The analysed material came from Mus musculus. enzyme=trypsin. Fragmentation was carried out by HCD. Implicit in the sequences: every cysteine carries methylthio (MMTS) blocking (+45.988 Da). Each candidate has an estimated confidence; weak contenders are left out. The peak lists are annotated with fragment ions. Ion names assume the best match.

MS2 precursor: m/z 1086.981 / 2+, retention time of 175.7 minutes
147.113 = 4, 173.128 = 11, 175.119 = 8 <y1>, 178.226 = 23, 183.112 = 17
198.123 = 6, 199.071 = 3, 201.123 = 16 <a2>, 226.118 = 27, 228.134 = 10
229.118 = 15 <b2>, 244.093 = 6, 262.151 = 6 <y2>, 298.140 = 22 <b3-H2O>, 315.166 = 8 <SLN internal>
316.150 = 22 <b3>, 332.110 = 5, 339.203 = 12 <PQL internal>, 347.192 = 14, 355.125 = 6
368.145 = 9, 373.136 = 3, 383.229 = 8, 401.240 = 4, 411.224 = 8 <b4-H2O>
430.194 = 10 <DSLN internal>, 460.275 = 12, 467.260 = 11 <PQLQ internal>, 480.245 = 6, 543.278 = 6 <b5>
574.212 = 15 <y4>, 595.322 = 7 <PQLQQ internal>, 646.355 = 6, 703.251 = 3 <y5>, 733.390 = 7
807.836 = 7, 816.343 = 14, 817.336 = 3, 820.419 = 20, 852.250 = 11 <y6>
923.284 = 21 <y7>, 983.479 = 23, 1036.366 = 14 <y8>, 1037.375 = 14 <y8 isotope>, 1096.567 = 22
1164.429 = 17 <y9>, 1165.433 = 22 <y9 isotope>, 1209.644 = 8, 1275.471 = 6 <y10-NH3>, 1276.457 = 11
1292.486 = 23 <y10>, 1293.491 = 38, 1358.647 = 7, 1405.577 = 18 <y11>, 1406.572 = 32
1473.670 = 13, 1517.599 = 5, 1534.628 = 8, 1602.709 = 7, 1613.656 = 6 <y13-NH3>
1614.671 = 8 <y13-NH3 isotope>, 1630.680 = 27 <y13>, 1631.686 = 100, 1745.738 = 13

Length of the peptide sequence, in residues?
Number of residues: 18.

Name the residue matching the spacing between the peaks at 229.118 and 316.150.
Delta = 87.032; match: serine (S) (residue mass 87.032).

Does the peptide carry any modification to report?
None to report.

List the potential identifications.
LDSLNPQLQQLACECYSR - 0.99

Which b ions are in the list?
b2, b3 and b5.

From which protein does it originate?
Proline-, glutamic acid- and leucine-rich protein 1 (Pelp1, Q9DBD5), residues 225 to 242.

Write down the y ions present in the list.
y1, y2, y4, y5, y6, y7, y8, y9, y10, y11 and y13.